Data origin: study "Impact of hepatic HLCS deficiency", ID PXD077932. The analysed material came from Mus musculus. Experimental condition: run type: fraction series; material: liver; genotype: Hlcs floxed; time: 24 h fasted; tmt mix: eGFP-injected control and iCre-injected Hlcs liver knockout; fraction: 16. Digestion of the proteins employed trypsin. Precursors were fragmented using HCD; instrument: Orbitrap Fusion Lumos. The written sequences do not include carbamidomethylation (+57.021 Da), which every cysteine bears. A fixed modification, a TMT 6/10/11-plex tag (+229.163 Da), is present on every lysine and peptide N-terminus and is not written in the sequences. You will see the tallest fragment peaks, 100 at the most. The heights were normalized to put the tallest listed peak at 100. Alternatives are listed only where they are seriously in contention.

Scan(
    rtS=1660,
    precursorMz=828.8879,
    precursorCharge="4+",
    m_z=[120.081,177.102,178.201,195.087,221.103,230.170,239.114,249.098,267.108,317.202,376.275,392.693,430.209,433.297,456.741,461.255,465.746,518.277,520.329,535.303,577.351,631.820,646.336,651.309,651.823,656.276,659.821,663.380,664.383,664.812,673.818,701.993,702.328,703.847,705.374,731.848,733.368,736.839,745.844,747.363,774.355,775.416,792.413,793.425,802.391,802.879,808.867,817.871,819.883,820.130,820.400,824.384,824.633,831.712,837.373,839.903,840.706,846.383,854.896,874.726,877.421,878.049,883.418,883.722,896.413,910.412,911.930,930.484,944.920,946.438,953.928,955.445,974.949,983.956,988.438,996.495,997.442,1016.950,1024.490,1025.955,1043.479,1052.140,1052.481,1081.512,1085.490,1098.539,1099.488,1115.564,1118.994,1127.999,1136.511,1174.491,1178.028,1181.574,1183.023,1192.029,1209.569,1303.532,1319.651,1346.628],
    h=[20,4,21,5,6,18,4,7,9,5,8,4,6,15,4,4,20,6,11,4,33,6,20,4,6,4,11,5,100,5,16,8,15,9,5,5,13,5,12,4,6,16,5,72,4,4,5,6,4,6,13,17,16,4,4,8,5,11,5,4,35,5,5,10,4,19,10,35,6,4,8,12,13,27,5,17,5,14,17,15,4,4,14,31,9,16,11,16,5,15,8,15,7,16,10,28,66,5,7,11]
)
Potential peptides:
  SGSGQSSGFGQHGSGSGQSSGFGQHESGSGK 0.99
Mods: only the fixed ones; Elemental formula: C129[13C]8H208N42[15N]2O52; Error: +1.0 ppm; Share of listed intensity explained: 88%; Bond coverage: 29 of 30; Protein: Filaggrin-2 (FLG2, Q5D862); Observed mass: 3311.522 Da; Order taken from the database: G2-S3
What each peak is: imm F = 120.08 | internal HG = 195.09 | intact tag = 230.17 | internal HE-CO = 239.11 | internal HE-H2O = 249.10 | internal HE = 267.11 | b1 = 317.20 | y1 = 376.28 | y2 = 433.30 | y7-H2O++ = 456.74 | b3 = 461.26 | y7++ = 465.75 | b4 = 518.28 | y3 = 520.33 | y4 = 577.35 | y10++ = 631.82 | b5 = 646.34 | y11-NH3++ = 651.82 | y5 = 664.38 | b12-H2O++ = 664.81 | b12++ = 673.82 | y20+++ = 701.99 | b13++ = 702.33 | y12++ = 703.85 | a6 = 705.37 | b6 = 733.37 | b14-H2O++ = 736.84 | b14++ = 745.84 | y13++ = 747.36 | b15++ = 774.36 | y6-H2O = 775.42 | y6 = 793.43 | b7-H2O = 802.39 | y14-NH3++ = 802.88 | b16-H2O++ = 808.87 | b16++ = 817.87 | b7 = 820.40 | parent-H2O++++ = 824.38 | parent-NH3++++ = 824.63 | y24+++ = 831.71 | b17-H2O++ = 837.37 | y15++ = 839.90 | b25+++ = 840.71 | b17++ = 846.38 | b8 = 877.42 | y16++ = 883.42 | b26+++ = 883.72 | b18++ = 910.41 | y17++ = 911.93 | y7 = 930.48 | b19-H2O++ = 944.92 | y18-H2O++ = 946.44 | b19++ = 953.93 | y18++ = 955.45 | y19-H2O++ = 974.95 | y19++ = 983.96 | b20-H2O++ = 988.44 | a9 = 996.50 | b20++ = 997.44 | b21-H2O++ = 1016.95 | b9 = 1024.49 | b21++ = 1025.96 | y20-H2O++ = 1043.48 | y20++ = 1052.48 | b10 = 1081.51 | y9-NH3 = 1098.54 | b22++ = 1099.49 | y9 = 1115.56 | b23-H2O++ = 1118.99 | b23++ = 1128.00 | y22-NH3++ = 1136.51 | a11 = 1181.57 | b24-H2O++ = 1183.02 | b24++ = 1192.03 | b11 = 1209.57 | y11 = 1319.65 | b12 = 1346.63